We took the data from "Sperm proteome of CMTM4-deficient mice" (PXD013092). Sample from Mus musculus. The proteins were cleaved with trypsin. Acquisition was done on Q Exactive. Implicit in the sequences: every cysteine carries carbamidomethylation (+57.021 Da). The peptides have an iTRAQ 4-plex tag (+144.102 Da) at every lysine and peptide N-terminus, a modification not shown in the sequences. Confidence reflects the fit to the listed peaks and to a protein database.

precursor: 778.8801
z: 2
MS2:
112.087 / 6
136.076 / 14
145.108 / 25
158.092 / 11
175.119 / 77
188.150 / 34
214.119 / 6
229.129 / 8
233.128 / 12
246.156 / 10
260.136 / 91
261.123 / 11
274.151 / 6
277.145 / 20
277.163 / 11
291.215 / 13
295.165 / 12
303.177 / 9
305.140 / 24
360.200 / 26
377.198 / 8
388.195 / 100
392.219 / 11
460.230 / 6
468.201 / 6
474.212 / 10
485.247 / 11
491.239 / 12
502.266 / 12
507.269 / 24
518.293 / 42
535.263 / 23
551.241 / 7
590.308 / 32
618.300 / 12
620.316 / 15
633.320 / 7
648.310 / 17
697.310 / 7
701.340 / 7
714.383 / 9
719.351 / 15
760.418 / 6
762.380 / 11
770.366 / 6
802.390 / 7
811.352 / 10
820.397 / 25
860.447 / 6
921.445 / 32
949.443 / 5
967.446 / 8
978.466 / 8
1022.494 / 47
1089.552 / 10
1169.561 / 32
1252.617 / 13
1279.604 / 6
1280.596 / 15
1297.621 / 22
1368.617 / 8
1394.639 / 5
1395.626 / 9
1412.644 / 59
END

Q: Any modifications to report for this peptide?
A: No, none to report.

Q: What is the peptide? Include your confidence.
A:
* DQFTTTEVNMAR: 99%

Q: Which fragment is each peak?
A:
112.087	immonium R-NH3
145.108	whole tag
158.092	y1-NH3+
175.119	y1+
214.119	VN internal
229.129	y2-NH3+
246.156	y2+
260.136	b1+
360.200	a2+
377.198	y3+
388.195	b2+
474.212	y4-NH3+
491.239	y4+
507.269	a3+
535.263	b3+
590.308	y5+
618.300	b4-H2O+
701.340	y6-H2O+
719.351	y6+
770.366	parent-NH3++
802.390	y7-H2O+
820.397	y7+
921.445	y8+
949.443	b7-H2O+
967.446	b7+
1022.494	y9+
1169.561	y10+
1279.604	y11-H2O+
1280.596	y11-NH3+
1297.621	y11+

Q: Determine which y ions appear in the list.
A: y1, y2, y3, y4, y5, y6, y7, y8, y9, y10 and y11.

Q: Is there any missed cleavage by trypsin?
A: Missed sites: 0.

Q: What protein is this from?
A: Prefoldin subunit 3 (Vbp1, P61759), residues 166 to 177.